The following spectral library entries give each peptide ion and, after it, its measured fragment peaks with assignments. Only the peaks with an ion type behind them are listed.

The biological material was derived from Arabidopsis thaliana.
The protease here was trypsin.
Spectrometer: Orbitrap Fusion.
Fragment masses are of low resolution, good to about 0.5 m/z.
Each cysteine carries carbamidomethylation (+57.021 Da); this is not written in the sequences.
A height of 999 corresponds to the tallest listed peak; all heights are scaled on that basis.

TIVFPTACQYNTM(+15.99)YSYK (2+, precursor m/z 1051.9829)
147.2 106 y1
187.2 366 a2
215.3 864 b2
314.2 994 b3
397.2 119 y3
433.4 158 a4
461.3 131 b4
560.4 153 y4
822.1 999 y13++
895.7 748 y14++
922.5 152 y7
1043.3 161 prec-H2O++
1085.6 144 y8
1373.5 192 y10
1374.7 141 y10 13C
1642.8 353 y13
1643.8 313 y13 13C
How sure: very high

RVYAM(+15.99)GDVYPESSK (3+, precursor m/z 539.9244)
136.2 735 Imm-Y
147.2 193 y1
274.3 287 y5++
319.4 350 b5++
321.3 181 y3
490.4 572 b4
547.3 999 y5
637.4 164 b5
694.4 142 b6
710.3 498 y6
711.4 185 y6 13C
809.5 809 y7
810.4 328 y7 13C
908.5 379 b8
909.5 190 b8 13C
981.5 135 y9
How sure: very high

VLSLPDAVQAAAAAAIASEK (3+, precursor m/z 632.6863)
185.2 681 a2
213.2 606 b2
282.2 999 b3-H2O
300.2 302 b3
363.3 355 y3
395.4 675 b4-H2O
398.4 261 b8++
434.2 291 y4
462.5 281 b9++
498.1 503 b10++
533.5 300 b11++
547.4 323 y5
618.4 530 y6
689.4 612 y7
742.6 541 y16++
760.5 764 y8
761.4 339 y8 13C
831.5 636 y9
902.5 382 y10
973.7 421 y11
1101.7 257 y12
How sure: very high